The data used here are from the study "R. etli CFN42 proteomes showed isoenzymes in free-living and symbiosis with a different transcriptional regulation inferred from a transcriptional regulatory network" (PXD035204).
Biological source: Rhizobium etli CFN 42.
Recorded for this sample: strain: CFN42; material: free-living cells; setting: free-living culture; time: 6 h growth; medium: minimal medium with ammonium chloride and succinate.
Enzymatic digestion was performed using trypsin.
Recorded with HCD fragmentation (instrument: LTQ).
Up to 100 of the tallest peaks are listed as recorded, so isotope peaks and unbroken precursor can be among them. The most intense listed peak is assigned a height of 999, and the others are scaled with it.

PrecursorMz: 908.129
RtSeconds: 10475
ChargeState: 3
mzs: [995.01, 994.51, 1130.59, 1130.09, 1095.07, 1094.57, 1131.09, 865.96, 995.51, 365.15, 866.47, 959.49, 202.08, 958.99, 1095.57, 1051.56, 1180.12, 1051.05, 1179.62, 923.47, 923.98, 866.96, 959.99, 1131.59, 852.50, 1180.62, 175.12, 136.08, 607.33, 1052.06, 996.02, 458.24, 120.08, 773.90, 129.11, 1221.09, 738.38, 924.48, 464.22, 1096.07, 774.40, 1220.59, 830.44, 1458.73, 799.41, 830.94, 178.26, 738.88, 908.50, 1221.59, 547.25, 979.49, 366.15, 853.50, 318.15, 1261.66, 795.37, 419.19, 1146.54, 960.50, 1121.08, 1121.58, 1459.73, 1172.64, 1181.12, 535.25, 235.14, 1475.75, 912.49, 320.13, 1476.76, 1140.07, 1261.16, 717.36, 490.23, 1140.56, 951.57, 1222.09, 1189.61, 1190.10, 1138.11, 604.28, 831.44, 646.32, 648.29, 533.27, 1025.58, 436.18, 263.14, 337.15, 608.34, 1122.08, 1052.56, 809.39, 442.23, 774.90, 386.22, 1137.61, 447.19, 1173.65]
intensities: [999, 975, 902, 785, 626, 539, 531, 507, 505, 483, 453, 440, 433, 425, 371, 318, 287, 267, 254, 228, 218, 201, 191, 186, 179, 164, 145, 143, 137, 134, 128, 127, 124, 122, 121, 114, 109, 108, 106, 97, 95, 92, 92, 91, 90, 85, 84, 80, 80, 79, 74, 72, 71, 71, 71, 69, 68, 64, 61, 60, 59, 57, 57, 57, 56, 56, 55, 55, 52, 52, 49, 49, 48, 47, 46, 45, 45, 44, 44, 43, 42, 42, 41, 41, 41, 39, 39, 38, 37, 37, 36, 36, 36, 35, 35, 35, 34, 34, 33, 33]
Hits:
  SNYVASIAADALAPLVVEESDRFER (99%)
Backbone bonds with an ion: 15 of 24; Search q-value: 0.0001; From protein: Probable aldehyde dehydrogenase protein (RHE_CH02885, Q2K683); Taxon: Rhizobium etli; Observed mass: 2721.365 Da
Ions assigned:
y18²⁺ M+1	995.01
y18²⁺	994.51
y21²⁺ M+1	1130.59
y21²⁺	1130.09
y20²⁺ M+1	1095.07
y20²⁺	1094.57
y21²⁺ M+2	1131.09
y15²⁺	865.96
y18²⁺ M+2	995.51
b3	365.15
y15²⁺ M+1	866.47
y17²⁺ M+1	959.49
b2	202.08
y17²⁺	958.99
y20²⁺ M+2	1095.57
y19²⁺ M+1	1051.56
y22²⁺ M+1	1180.12
y19²⁺	1051.05
y22²⁺	1179.62
y16²⁺	923.47
y16²⁺ M+1	923.98
y15²⁺ M+2	866.96
y17²⁺ M+2	959.99
y21²⁺ M+3	1131.59
y22²⁺ M+2	1180.62
y1	175.12
immonium Y	136.08
y4	607.33
y19²⁺ M+2	1052.06
y18²⁺ M+3	996.02
immonium F	120.08
y13²⁺	773.90
y12²⁺	738.38
y16²⁺ M+2	924.48
b4	464.22
y20²⁺ M+3	1096.07
y13²⁺ M+1	774.40
y14²⁺	830.44
y12-NH3	1458.73
y14²⁺ M+1	830.94
y12²⁺ M+1	738.88
b3 M+1	366.15
y23²⁺ M+1	1261.66
y17²⁺ M+3	960.50
y21-H2O²⁺	1121.08
y21-H2O²⁺ M+1	1121.58
y12-NH3 M+1	1459.73
y22²⁺ M+3	1181.12
b5	535.25
internal-YV-CO	235.14
y12	1475.75
y12 M+1	1476.76
y23²⁺	1261.16
b7-H2O	717.36
b6-H2O	604.28
y14²⁺ M+2	831.44
internal-YV	263.14
a3	337.15
y4 M+1	608.34
y21-H2O²⁺ M+2	1122.08
y19²⁺ M+3	1052.56
y6	809.39
y13²⁺ M+2	774.90
b4-NH3	447.19